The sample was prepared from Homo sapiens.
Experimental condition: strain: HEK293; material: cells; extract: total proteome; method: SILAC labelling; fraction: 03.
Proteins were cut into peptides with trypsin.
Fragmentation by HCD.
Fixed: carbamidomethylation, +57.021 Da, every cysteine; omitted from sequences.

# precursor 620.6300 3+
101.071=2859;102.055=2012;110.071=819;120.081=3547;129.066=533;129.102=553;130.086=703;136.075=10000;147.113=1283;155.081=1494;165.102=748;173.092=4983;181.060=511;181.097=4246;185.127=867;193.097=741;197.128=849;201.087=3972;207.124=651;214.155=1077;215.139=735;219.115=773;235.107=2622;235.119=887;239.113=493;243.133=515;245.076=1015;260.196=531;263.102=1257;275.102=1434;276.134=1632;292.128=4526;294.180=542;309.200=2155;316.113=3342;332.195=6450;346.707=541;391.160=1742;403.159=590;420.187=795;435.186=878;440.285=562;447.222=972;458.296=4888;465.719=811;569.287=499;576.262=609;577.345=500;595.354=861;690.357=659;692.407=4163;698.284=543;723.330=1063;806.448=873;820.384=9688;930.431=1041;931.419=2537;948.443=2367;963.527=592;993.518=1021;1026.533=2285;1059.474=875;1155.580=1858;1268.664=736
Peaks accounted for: {"102.055": "immonium E", "110.071": "immonium H", "120.081": "immonium F", "129.102": "y(1)-H2O", "130.086": "y(1)-NH3", "136.075": "immonium Y", "147.113": "y(1)", "173.092": "a(2)", "197.128": "internal TI-H2O", "201.087": "b(2)", "207.124": "internal PH-CO", "215.139": "internal TI", "235.107": "internal DF-CO", "235.119": "internal PH", "243.133": "internal Q[Deamidated]I", "245.076": "internal ED", "260.196": "y(2)", "263.102": "internal DF", "316.113": "b(3)", "346.707": "y(6)++", "440.285": "y(4)-H2O", "458.296": "y(4)", "569.287": "y(10)-H2O++", "577.345": "y(5)-H2O", "595.354": "y(5)", "692.407": "y(6)", "806.448": "y(7)", "1026.533": "y(9)", "1155.580": "y(10)", "1268.664": "y(11)"}
Rank 1: AEDFQ[Deamidated]IEGYNPHPTIK
Confidence: good
Calculated mass: 1858.8737 Da
Bonds covered: 11 of 15
Protein match: Thymidylate synthase (TYMS, P04818)
Location: 293-308
Protein's organism: Homo sapiens
Order not fixed by the main ion series: A1-E2, F4-Q5, G8-Y9, P13-T14